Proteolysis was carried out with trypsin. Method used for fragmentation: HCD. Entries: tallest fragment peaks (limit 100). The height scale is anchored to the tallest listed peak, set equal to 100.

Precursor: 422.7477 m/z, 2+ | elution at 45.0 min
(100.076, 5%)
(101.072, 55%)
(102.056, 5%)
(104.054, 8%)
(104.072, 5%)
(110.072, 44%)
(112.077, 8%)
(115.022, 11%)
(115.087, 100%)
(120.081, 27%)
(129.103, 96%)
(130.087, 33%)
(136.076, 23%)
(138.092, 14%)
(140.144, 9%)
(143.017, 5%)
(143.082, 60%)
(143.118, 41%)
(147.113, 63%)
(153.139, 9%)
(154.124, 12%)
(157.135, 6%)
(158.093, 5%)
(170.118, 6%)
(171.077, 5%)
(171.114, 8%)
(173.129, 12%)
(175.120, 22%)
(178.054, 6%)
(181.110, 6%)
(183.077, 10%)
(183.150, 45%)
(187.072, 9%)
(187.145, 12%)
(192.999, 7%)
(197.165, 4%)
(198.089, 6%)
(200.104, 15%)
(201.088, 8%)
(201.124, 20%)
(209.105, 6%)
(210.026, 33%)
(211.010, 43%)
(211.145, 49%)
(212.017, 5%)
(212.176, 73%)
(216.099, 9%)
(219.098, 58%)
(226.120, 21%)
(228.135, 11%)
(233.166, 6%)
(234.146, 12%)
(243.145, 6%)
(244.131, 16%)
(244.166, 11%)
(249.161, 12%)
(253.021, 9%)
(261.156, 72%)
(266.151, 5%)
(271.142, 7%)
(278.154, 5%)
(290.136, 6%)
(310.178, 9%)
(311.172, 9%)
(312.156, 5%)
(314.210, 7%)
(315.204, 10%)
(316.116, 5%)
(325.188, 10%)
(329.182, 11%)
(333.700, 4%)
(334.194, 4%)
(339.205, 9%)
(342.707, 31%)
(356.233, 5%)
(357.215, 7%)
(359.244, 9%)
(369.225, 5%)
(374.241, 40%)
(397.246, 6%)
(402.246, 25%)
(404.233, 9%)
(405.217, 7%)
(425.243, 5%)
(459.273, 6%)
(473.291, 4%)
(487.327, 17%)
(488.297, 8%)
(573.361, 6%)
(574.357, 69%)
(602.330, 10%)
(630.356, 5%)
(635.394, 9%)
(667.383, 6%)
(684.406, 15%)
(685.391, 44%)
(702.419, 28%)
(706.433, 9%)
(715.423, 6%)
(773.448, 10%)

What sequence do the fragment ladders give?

Precursor m/z = 422.7477, charge = 2+, neutral mass = 843.481 Da.

In the y series, reading runs from the C-terminus and begins at water plus a proton (19.018):
y1 147.113: +128.095 = K
y2 261.156: +114.043 = N
y3 374.241: +113.085 = L/I
y4 487.327: +113.086 = L/I
y5 574.357: +87.030 = S
y6 702.419: +128.062 = Q
y7 773.448: +71.029 = A
Delta (MH+ - last y): 71.04 = A

For the b series, read from the N-terminus and start from a proton (1.007):
b2 143.082: +142.075 = a mass that would fit A + A
b3 271.142: +128.060 = Q

The peptide matched here is AAQSLLNK; its mass is calculated as 843.481 Da. The ladders do not distinguish L from I.

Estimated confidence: secure
Explained peaks: imm Q = 101.072, a2 = 115.087, y1-18 = 129.103, y1-17 = 130.087, b2 = 143.082, y1 = 147.113, a3 = 243.145, y2-17 = 244.131, y4(2+) = 244.166, y2 = 261.156, b3 = 271.142, internal QSL-18 = 311.172, internal SLL = 314.210, internal QSL = 329.182, y6-18(2+) = 342.707, y3-18 = 356.233, y3-17 = 357.215, y3 = 374.241, y4 = 487.327, y5 = 574.357, y6-18 = 684.406, y6-17 = 685.391, y6 = 702.419, y7 = 773.448